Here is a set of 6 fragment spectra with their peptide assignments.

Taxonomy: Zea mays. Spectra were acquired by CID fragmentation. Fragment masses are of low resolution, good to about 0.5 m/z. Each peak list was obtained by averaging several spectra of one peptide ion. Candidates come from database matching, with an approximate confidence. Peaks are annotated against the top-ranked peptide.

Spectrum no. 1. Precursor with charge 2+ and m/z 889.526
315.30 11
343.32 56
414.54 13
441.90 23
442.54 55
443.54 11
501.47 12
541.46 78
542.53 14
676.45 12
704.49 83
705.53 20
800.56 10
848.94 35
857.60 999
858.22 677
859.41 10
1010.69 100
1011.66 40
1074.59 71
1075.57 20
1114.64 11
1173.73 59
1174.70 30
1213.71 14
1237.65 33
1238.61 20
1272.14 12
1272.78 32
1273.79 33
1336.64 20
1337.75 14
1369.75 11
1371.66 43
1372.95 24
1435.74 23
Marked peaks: 315.30 is a1+; 343.32 is b1+; 442.54 is b2+; 443.54 is b2+ iso1; 541.46 is b3+; 542.53 is b3+ iso1; 704.49 is b4+; 705.53 is b4+ iso1; 1074.59 is y10+; 1075.57 is y10+ iso1; 1114.64 is b8+; 1213.71 is b9+; 1237.65 is y11+; 1238.61 is y11+ iso1; 1336.64 is y12+; 1337.75 is y12+ iso1; 1435.74 is y13+
Peptide: [TMT6plex]-LVVYPLSLVGVSM[Oxidation]R [90%]
Intensity explained: 20%

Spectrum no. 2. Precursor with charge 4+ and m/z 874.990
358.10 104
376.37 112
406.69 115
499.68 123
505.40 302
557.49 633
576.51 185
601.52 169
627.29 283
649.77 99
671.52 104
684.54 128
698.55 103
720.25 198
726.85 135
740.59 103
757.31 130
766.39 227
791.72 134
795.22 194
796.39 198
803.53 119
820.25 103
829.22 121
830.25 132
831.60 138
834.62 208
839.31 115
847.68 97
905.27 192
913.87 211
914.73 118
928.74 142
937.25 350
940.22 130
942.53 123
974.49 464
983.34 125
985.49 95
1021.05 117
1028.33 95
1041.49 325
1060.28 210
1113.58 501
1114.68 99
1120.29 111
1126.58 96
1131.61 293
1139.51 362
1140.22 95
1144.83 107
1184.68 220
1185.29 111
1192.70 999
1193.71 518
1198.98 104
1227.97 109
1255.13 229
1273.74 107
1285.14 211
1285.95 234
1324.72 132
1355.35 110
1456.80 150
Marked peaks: 376.37 is y1+; 505.40 is y2+; 557.49 is b10++; 576.51 is y3+; 671.52 is b5+ or y4-H2O+; 937.25 is y15++; 974.49 is b18-H2O++; 1021.05 is y17++; 1113.58 is b10+; 1114.68 is b10+ iso1; 1131.61 is y8+; 1139.51 is b21-H2O++; 1192.70 is y20++; 1285.14 is y22++; 1355.35 is b25++; 1456.80 is b13+
Peptide: [TMT6plex]-GELAASAVNAPM[Oxidation]VPAEVLSELAPFVVLAEK[TMT6plex] [90%]
Intensity explained: 40%

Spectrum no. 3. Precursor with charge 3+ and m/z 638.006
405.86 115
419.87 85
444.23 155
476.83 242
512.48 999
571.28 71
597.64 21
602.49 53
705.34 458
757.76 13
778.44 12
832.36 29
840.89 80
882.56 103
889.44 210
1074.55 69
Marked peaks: 419.87 is b6++; 444.23 is y4+; 476.83 is b7++; 512.48 is b8++; 571.28 is b3+; 705.34 is y6+; 840.89 is b14++; 889.44 is y8+; 1074.55 is y10+
Peptide: [TMT6plex]-GHFGPINALAFNPDGR [90%]
Intensity explained: 87%

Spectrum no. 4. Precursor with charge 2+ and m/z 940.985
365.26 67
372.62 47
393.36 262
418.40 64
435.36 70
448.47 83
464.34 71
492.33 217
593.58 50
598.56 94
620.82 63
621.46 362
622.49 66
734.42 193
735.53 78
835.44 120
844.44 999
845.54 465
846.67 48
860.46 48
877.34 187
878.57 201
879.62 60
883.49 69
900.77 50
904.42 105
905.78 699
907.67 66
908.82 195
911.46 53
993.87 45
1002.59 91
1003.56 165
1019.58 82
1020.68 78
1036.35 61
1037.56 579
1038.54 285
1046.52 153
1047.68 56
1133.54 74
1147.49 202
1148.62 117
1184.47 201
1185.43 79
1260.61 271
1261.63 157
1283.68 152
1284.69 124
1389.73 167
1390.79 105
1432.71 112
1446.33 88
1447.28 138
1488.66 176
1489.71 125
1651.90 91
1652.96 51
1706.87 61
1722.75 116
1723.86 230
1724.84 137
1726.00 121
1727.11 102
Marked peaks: 365.26 is a1+; 393.36 is b1+; 435.36 is y3+; 464.34 is a2+; 492.33 is b2+; 621.46 is b3+; 622.49 is b3+ iso1; 734.42 is b4+; 735.53 is b4+ iso1; 835.44 is b5+; 844.44 is y6+; 845.54 is y6+ iso1; 904.42 is b6-H2O+; 1019.58 is b7-H2O+; 1037.56 is b7+; 1038.54 is b7+ iso1; 1046.52 is y8+; 1047.68 is y8+ iso1; 1147.49 is y9+; 1148.62 is y9+ iso1; 1184.47 is b8+; 1185.43 is b8+ iso1; 1260.61 is y10+; 1261.63 is y10+ iso1; 1283.68 is b9+; 1284.69 is b9+ iso1; 1389.73 is y11+; 1390.79 is y11+ iso1; 1488.66 is y12+; 1489.71 is y12+ iso1; 1706.87 is b12+
Peptide: [TMT6plex]-YVELTSDFVYPYR [99%]
Intensity explained: 62%

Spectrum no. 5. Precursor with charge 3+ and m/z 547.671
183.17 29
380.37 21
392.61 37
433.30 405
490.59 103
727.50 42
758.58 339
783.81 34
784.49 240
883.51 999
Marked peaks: 392.61 is b6++; 433.30 is y2+; 490.59 is b8++; 727.50 is b5+; 758.58 is y5+; 784.49 is b6+; 883.51 is b7+
Peptide: [TMT6plex]-VVDALGVPIDGK[TMT6plex] [90%]
Intensity explained: 96%

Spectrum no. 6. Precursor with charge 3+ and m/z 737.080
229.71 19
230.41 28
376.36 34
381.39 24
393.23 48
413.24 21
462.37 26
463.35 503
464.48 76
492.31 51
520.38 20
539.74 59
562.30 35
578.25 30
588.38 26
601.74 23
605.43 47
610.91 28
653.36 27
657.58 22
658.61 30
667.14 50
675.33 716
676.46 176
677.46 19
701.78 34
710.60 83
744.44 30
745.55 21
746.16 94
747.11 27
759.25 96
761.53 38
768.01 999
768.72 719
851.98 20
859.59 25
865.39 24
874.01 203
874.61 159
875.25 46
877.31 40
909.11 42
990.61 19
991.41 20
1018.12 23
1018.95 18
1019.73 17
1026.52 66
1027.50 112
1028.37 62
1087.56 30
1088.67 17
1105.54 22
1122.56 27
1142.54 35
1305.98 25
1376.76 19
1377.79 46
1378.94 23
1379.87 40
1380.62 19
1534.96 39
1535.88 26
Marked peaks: 376.36 is y1+; 381.39 is b4++; 393.23 is b1+; 463.35 is y2+; 464.48 is y2+ iso1; 492.31 is b2+; 578.25 is y3+; 605.43 is b3+; 675.33 is y4+; 710.60 is b10++; 744.44 is b4-NH3+; 759.25 is b11-H2O++ or b11-NH3++; 761.53 is b4+; 768.01 is b11++; 859.59 is y13++; 874.01 is b13++; 877.31 is y6+; 990.61 is y7+; 1087.56 is y8+; 1088.67 is y8+ iso1; 1122.56 is b7+; 1534.96 is b11+; 1535.88 is b11+ iso1
Peptide: [TMT6plex]-YVIRPYTPISDPDSK[TMT6plex] [99%]
Intensity explained: 58%